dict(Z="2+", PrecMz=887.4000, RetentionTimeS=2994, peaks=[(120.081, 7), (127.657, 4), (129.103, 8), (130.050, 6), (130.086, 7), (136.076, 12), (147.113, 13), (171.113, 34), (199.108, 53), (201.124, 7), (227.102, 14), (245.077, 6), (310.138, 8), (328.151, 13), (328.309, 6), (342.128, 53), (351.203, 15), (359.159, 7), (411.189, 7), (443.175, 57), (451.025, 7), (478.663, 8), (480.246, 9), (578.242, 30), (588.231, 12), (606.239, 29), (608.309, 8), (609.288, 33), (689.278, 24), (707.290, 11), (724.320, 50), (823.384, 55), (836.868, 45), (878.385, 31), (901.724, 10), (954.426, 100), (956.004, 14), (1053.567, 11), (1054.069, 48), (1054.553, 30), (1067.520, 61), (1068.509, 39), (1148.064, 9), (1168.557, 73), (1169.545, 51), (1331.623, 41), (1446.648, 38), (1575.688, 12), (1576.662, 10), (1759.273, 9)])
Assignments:
120.081 → immonium F
129.103 → y1-H2O+
130.086 → y1-NH3+
136.076 → immonium Y
147.113 → y1+
171.113 → a2+
199.108 → b2+
227.102 → internal PE
245.077 → internal ED
310.138 → b3-H2O+
328.151 → b3+
342.128 → internal PED
351.203 → y3+
443.175 → b4+
480.246 → y4+
578.242 → a5+
588.231 → b5-H2O+
606.239 → b5+
609.288 → y5+
689.278 → b6-H2O+
707.290 → b6+
724.320 → y6+
823.384 → y7+
836.868 → y14++
878.385 → p-H2O++
954.426 → y8+
1168.557 → y10+
1331.623 → y11+
1446.648 → y12+
1575.688 → y13+
Proposed peptide: TPEDYTLMVDEEGFK
Estimated probability: 99%
Mods: none; Chemical formula: C78H116N16O29S; Precursor mass error: +2.2 ppm; Matched intensity: 72%; Protein match: Cytosolic arginine sensor for mTORC1 subunit 1 (CASTOR1, Q8WTX7); Location: 47-61; Measured neutral mass: 1772.785 Da; Residues the ladder does not order: G13-F14

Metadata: Sample source (organism): Homo sapiens. Precursors were fragmented using HCD.